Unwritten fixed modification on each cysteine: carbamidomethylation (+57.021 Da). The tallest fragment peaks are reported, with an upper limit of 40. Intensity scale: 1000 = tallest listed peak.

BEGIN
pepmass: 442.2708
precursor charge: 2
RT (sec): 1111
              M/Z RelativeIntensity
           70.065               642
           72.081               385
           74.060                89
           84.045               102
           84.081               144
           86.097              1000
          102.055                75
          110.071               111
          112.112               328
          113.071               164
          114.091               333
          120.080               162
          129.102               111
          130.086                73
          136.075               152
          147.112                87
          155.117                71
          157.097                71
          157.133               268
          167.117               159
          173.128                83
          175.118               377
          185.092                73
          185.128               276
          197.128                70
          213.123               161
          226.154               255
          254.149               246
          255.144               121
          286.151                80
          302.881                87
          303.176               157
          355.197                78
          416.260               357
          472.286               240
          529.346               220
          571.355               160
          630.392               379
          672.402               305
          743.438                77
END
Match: (+26)-LNTLLQR - 0.85 or other - 0.15
PTMs: an acetaldehyde adduct on the N-terminus | Intensity explained: 44% | Cleavages seen: 5 of 6 | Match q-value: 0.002 | From protein: Heterogeneous nuclear ribonucleoprotein U (Hnrnpu, Q8VEK3) | Measured neutral mass: 882.527 Da
Assignments: T immonium at 74.060 | Q-17 immonium at 84.045 | L/I immonium at 86.097 | a1 at 112.112 | y1 at 175.118 | a2 at 226.154 | b2 at 254.149 | y2-17 at 286.151 | y2 at 303.176 | b3 at 355.197 | y3 at 416.260 | y4 at 529.346 | y5 at 630.392

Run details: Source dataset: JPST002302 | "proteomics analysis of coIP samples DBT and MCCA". The biological material was derived from Mus musculus. The protein sample was treated with trypsin for digestion. Fragmentation was carried out by HCD, with Q Exactive as the instrument.